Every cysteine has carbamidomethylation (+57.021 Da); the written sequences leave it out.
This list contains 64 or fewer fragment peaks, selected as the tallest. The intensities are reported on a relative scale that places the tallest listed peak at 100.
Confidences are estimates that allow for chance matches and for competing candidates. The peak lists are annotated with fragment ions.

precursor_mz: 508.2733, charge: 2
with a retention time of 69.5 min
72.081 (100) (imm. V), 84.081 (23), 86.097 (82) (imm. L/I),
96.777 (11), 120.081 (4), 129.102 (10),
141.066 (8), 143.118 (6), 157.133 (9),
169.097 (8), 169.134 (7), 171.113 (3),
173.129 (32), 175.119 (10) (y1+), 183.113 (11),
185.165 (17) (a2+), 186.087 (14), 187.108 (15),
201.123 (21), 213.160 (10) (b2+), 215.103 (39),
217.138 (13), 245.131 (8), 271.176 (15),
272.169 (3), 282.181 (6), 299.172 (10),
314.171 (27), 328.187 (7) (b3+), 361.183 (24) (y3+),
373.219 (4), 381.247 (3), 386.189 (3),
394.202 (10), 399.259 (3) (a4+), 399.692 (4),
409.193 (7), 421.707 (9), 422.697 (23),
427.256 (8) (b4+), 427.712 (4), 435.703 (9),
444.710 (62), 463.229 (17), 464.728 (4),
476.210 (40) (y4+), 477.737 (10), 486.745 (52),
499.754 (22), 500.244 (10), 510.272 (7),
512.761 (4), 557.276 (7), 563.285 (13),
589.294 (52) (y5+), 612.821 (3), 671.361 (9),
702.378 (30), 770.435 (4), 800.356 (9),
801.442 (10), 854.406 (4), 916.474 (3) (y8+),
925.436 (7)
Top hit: VLDVLDGER 0.99
Theoretical neutral mass: 1014.5346 Da; Intensity explained: 35%; Bonds covered: 7 of 8; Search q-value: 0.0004; Precursor neutral mass: 1014.532 Da

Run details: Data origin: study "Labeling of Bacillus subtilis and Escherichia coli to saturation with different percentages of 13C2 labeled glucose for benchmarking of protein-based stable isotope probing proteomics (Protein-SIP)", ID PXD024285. Species listed for the study: Escherichia coli and Bacillus subtilis subsp. subtilis 6051-HGW. Enzyme: trypsin. Which instrument and fragmentation? Q Exactive Plus and HCD.